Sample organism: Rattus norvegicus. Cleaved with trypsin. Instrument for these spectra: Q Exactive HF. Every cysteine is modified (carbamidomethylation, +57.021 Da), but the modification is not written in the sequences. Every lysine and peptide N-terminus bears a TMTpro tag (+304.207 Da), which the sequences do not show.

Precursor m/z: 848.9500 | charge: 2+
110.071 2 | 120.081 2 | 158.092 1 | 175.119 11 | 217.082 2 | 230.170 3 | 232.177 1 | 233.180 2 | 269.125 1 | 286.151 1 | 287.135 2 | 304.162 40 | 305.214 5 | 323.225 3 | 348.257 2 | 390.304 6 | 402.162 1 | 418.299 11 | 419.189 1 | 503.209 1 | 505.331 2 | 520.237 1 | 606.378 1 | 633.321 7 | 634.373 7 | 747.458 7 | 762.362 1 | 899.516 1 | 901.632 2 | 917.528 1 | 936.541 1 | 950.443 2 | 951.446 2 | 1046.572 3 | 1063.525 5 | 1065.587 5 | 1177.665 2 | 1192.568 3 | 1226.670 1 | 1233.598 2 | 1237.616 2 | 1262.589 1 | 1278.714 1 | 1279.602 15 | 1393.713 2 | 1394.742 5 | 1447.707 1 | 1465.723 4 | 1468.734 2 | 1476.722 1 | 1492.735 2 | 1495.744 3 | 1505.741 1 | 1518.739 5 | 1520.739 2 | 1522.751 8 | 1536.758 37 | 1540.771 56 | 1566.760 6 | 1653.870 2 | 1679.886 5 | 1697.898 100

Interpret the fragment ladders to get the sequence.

For the precursor at m/z 848.9500 in charge state 2+, the neutral mass is 1695.885 Da.

Reading the y ions from the C-terminus, with water plus a proton (19.018) as the start:
y1 175.119: +156.101 = R
y2 304.162: +129.043 = E
y3 419.189: +115.027 = D
y4 520.237: +101.048 = T
y5 633.321: +113.084 = L/I
y6 762.362: +129.041 = E
y8 950.443: +188.081 = possibly G + M, or S + T (order not shown)
y9 1063.525: +113.082 = L/I
y10 1192.568: +129.043 = E
y11 1279.602: +87.034 = S
Last y ion to whole peptide (MH+): 417.29 = L/I with the terminal +304.21

b series from the N-terminal end, starting value H+ (1.007):
b1 418.299: +417.292 = L/I with the terminal +304.21
b2 505.331: +87.032 = S
b3 634.373: +129.042 = E
b4 747.458: +113.085 = L/I
b(n) 1177.665: +430.207 = an unassigned stretch
b(n) 1278.714: +101.049 = T
Between the last b ion and the whole peptide (MH+ - H2O): 400.17 = an unassigned stretch

Result: LSEL[188.081]ELTDER, incomplete where a mass is shown. L is written for L/I.

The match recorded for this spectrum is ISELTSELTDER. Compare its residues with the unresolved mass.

TS accounts for the 188.081 gap (calc. 188.080).
The whole peptide comes to 1695.885 Da, against 1695.885 measured.

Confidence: 99%
Labelled peaks: y1-NH3 = 158.092; y1 = 175.119; y2-H2O = 286.151; y2-NH3 = 287.135; y2 = 304.162; tag ion = 305.214; a1 = 390.304; y3-NH3 = 402.162; b1 = 418.299; y3 = 419.189; y4-NH3 = 503.209; b2 = 505.331; y4 = 520.237; a3 = 606.378; y5 = 633.321; b3 = 634.373; b4 = 747.458; y6 = 762.362; b6-H2O = 917.528; y8 = 950.443; b7-H2O = 1046.572; y9 = 1063.525; b8 = 1177.665; y10 = 1192.568; b9 = 1278.714; y11 = 1279.602